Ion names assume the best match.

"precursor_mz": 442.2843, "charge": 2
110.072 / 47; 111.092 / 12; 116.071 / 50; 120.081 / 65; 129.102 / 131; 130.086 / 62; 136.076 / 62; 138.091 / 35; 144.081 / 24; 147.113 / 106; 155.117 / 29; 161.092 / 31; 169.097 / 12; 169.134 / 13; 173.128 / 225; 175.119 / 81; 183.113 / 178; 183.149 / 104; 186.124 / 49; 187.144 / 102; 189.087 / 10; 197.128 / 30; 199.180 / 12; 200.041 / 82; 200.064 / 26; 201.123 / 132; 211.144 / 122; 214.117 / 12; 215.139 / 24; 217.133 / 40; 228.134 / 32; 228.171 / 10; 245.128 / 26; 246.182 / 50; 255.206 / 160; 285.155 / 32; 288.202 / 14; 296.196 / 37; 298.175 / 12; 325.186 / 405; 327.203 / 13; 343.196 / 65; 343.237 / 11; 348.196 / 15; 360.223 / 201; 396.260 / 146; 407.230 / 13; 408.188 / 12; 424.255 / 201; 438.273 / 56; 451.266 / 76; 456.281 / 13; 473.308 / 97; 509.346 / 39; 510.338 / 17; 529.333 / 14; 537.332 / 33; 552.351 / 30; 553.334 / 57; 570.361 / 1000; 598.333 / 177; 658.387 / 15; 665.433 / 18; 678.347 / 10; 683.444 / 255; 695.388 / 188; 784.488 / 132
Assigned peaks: y1-H2O (129.10); y1-NH3 (130.09); y1 (147.11); a2 (173.13); b2-H2O (183.11); int LP-CO (183.15); int NV-CO (186.12); int TL-CO (187.14); int TL-H2O (197.13); b2 (201.12); int LP (211.14); int NV (214.12); int TL (215.14); int LN (228.13); y2-H2O (228.17); y2 (246.18); b3-H2O (296.20); int PLN (325.19); int LNV (327.20); y3-NH3 (343.20); y3 (360.22); int PLNV (424.26); int LPLN (438.27); y4-NH3 (456.28); y4 (473.31); y5-NH3 (553.33); y5 (570.36); y6 (683.44); y7 (784.49)
Possible peptides:
- VTLPLNVK (almost certain)
Theoretical neutral mass: 882.5539 Da; Error: +0.2 ppm; Backbone bonds with an ion: 7 of 7; Observed mass: 882.554 Da; Stretches of unproven order: none

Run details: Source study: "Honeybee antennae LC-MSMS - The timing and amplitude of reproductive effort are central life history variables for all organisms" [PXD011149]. Species of origin: Apis mellifera. The digest was prepared with trypsin. The instrument was Q Exactive.